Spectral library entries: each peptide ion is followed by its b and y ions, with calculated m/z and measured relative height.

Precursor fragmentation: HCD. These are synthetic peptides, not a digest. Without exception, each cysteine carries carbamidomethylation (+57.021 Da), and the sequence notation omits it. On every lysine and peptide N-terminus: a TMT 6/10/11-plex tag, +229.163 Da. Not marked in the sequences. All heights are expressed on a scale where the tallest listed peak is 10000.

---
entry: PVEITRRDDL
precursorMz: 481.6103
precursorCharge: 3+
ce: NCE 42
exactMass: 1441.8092
mz_array: [132.102,247.129,327.223,388.206,426.291,444.749,518.257,555.334,558.804,668.418,769.466,775.406]
intensity_array: [700,200,600,2200,8999,800,700,10000,300,800,200,200]
assignment: ["y_1","y_2","b_1","y_6++","b_2","y_7++","y_4","b_3","y_9++","b_4","b_5","y_6"]

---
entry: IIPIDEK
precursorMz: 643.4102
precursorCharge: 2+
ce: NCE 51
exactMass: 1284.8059
mz_array: [343.254,376.276,505.318,553.391,620.345,733.429,830.482,943.566]
intensity_array: [10000,1801,3000,200,1700,3000,1600,1100]
assignment: ["b_1","y_1","y_2","b_3","y_3","y_4","y_5","y_6"]

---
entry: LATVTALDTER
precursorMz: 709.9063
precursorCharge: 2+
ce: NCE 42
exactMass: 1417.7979
mz_array: [175.119,304.162,343.254,405.209,414.291,515.339,520.236,614.407,633.320,704.357,715.455,786.492,805.405,899.576,904.473,1005.521,1014.603,1076.558,1115.651]
intensity_array: [8901,1000,5200,10000,3601,4399,800,2500,300,700,2600,1899,900,300,500,700,900,1600,100]
assignment: ["y_1","y_2","b_1","y_3","b_2","b_3","y_4","b_4","y_5","y_6","b_5","b_6","y_7","b_7","y_8","y_9","b_8","y_10","b_9"]

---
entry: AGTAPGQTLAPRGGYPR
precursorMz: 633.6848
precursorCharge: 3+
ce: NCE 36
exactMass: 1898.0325
mz_array: [175.119,272.172,301.207,358.229,401.720,435.235,437.238,459.276,493.780,530.314,544.304,549.278,675.888,684.388,685.370,705.379,720.889,732.910,771.413,799.924,802.432,812.446,814.441,862.968,873.469,913.494,1026.578,1097.615,1369.734]
intensity_array: [5781,1687,1927,723,964,723,602,1927,602,10000,1566,1927,723,2048,4700,602,2169,723,1807,4338,844,2048,3855,3132,4338,2169,844,844,361]
assignment: ["y_1","y_2","b_1","b_2","y_7++","y_3","y_8++","b_3","y_9++","b_4","y_10++","y_5","b_12++","b_6","y_13++","y_6","y_14++","b_14++","y_15++","y_16++","y_7","b_7","b_15++","b_16++","y_8","b_8","b_9","b_10","y_13"]

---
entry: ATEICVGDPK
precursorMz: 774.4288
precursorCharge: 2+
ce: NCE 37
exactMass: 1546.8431
mz_array: [301.207,376.276,402.255,473.328,531.298,588.355,644.382,645.377,744.445,804.412,903.481,904.476,960.502,1017.560,1075.529,1247.650]
intensity_array: [1000,800,700,10000,2600,100,1300,500,200,1300,500,400,300,200,3201,100]
assignment: ["b_1","y_1","b_2","y_2","b_3","y_3","b_4","y_4","y_5","b_5","b_6","y_6","b_7","y_7","b_8","y_9"]

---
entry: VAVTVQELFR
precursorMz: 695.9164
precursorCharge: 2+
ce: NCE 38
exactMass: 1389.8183
mz_array: [175.119,322.187,329.239,400.276,435.271,499.344,564.314,600.392,692.373,699.460,791.441,827.519,892.489,956.561,991.557,1062.594,1069.646,1216.714]
intensity_array: [8701,1500,10000,7798,5200,5098,700,6401,1000,4600,1200,2900,3201,3999,2500,7202,1400,1000]
assignment: ["y_1","y_2","b_1","b_2","y_3","b_3","y_4","b_4","y_5","b_5","y_6","b_6","y_7","b_7","y_8","y_9","b_8","b_9"]

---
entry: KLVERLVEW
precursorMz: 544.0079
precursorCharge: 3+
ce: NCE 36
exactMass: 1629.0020
mz_array: [205.097,294.218,350.760,400.294,464.815,542.866,599.408,648.942,702.393,713.463,831.436,930.504,1043.588]
intensity_array: [9503,7502,7001,9002,9002,5000,4000,4000,5000,7001,5998,6500,10000]
assignment: ["y_1","b_1++","b_2++","b_3++","b_4++","b_5++","b_6++","b_7++","y_5","b_8++","y_6","y_7","y_8"]

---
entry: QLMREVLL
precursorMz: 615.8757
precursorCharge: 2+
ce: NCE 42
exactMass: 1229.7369
mz_array: [132.102,245.186,344.254,358.229,379.731,444.252,471.313,493.786,550.328,602.353,629.398,760.439,873.523,887.497,986.565]
intensity_array: [2098,2593,494,8022,5308,7036,10000,3828,1482,5928,741,2222,2715,864,741]
assignment: ["y_1","y_2","y_3","b_1","b_4++","b_5++","b_2","b_6++","b_7++","b_3","y_5","y_6","y_7","b_5","b_6"]

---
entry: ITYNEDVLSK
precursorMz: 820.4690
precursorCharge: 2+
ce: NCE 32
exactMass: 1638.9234
mz_array: [343.254,376.276,444.302,463.308,576.392,607.365,675.460,721.408,790.487,850.451,919.530,965.478,1033.573,1064.546,1177.630,1196.636,1264.662,1297.684]
intensity_array: [10000,4800,5298,7202,5498,2600,7202,2200,3000,2100,1700,7998,2700,3201,2300,2100,900,5298]
assignment: ["b_1","y_1","b_2","y_2","y_3","b_3","y_4","b_4","y_5","b_5","y_6","b_6","y_7","b_7","b_8","y_8","b_9","y_9"]

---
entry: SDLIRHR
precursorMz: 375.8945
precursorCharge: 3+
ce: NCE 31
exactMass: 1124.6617
mz_array: [156.593,175.119,234.643,291.185,312.178,317.202,347.727,405.241,407.753,432.229,468.279,476.282,545.313,658.397,814.498]
intensity_array: [400,10000,200,300,2000,500,6699,400,5000,9399,400,2000,4099,1100,500]
assignment: ["y_2++","y_1","y_3++","y_4++","y_2","b_1","y_5++","y_6++","b_5++","b_2","y_3","b_6++","b_3","b_4","b_5"]

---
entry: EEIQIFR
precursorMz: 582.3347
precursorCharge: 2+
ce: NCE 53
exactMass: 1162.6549
mz_array: [175.119,322.187,359.213,435.271,488.255,563.330,601.339,676.414,729.398,805.457]
intensity_array: [5498,900,4299,300,10000,200,2000,200,800,100]
assignment: ["y_1","y_2","b_1","y_3","b_2","y_4","b_3","y_5","b_4","y_6"]

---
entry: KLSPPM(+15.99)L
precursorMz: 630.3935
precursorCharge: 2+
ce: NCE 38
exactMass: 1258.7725
mz_array: [132.102,279.137,376.190,442.802,473.243,491.328,560.275,564.846,587.428,700.512,787.544]
intensity_array: [189,566,3210,3585,8304,1510,378,3585,5475,4152,10000]
assignment: ["y_1","y_2","y_3","b_4++","y_4","b_5++","y_5","b_6++","b_1","b_2","b_3"]

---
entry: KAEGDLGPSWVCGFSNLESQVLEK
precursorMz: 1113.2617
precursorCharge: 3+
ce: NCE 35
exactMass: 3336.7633
mz_array: [376.276,394.258,480.282,505.318,536.824,565.335,587.428,613.861,618.402,657.377,717.471,750.417,787.508,799.951,845.529,879.966,908.477,932.561,959.556,1061.604,1072.640,1129.662,1174.688,1288.731,1313.747,1375.763,1499.826,1598.894,1739.884]
intensity_array: [9766,698,8374,5815,1628,4883,2559,1395,10000,6514,4651,3489,1628,2094,1628,1163,698,4883,10000,4651,3953,4883,2094,1628,2094,1860,930,930,930]
assignment: ["y_1","b_3++","b_5++","y_2","b_6++","b_7++","b_1","b_8++","y_3","b_9++","y_4","b_10++","b_3","b_11++","y_5","b_12++","b_13++","y_6","b_5","y_7","b_6","b_7","y_8","y_9","b_9","y_10","b_10","b_11","y_13"]